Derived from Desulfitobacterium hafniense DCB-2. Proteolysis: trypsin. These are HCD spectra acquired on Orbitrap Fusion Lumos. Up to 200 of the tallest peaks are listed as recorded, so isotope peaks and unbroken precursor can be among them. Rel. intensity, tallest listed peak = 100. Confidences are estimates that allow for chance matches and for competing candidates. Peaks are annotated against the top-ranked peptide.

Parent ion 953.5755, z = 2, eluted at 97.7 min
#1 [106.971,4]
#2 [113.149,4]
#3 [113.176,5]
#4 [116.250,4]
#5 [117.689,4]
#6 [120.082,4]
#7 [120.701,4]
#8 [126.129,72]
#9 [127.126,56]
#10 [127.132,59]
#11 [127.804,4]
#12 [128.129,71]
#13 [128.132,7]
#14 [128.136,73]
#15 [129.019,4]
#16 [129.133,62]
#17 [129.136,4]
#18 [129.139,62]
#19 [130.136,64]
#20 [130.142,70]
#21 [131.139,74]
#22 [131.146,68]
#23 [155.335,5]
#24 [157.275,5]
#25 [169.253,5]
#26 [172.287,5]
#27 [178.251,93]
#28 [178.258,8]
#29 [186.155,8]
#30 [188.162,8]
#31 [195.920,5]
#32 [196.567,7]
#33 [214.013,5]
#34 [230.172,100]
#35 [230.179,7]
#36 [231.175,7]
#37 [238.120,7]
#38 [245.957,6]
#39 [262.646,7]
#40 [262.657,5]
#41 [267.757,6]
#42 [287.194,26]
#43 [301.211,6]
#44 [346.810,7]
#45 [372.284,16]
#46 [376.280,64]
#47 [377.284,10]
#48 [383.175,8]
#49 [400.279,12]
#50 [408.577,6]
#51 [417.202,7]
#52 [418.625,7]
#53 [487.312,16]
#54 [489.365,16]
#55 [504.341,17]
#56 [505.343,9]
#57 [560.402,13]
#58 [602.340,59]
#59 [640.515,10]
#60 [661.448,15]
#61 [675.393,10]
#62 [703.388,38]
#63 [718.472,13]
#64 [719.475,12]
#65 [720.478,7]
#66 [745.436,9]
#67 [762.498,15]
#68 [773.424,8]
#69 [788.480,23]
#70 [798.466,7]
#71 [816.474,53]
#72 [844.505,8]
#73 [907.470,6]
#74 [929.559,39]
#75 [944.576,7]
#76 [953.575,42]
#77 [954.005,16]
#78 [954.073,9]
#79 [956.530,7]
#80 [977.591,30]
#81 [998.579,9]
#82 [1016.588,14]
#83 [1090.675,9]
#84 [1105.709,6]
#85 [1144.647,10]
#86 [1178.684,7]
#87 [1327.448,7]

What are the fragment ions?
126.129 (tag reporter), 127.126 (tag reporter), 127.132 (tag reporter), 128.129 (tag reporter), 128.132 (tag reporter), 128.136 (tag reporter), 129.133 (tag reporter), 129.136 (tag reporter), 129.139 (tag reporter), 130.136 (tag reporter), 130.142 (tag reporter), 131.139 (tag reporter), 131.146 (tag reporter), 230.172 (cleaved tag), 231.175 (cleaved tag isotope), 287.194 (b1), 372.284 (a2), 376.280 (y1), 377.284 (y1 isotope), 400.279 (b2), 417.202 (internal ISDT), 487.312 (b3), 489.365 (y2), 560.402 (y3), 602.340 (b4), 661.448 (y4), 675.393 (a5), 703.388 (b5), 762.498 (y5), 788.480 (a6), 798.466 (b6-H2O), 816.474 (b6), 929.559 (b7), 944.576 (prec-H2O^2), 953.575 (prec^2), 954.073 (prec^2 isotope), 977.591 (y7), 998.579 (b8-H2O), 1016.588 (b8), 1090.675 (y8), 1144.647 (b9)

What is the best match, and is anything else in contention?
(tmt)-GISDTLISQTTALK(tmt)
How sure: 99%
Competing matches: none

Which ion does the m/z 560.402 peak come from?
m/z 560.402, ion y3, the last 3 residues (ALK), charge 1+.

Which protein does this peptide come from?
Capsule synthesis protein CapA domain-containing protein (Dhaf_0820, B8FWZ7), residues 342 to 355.

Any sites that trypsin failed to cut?
No missed cleavages.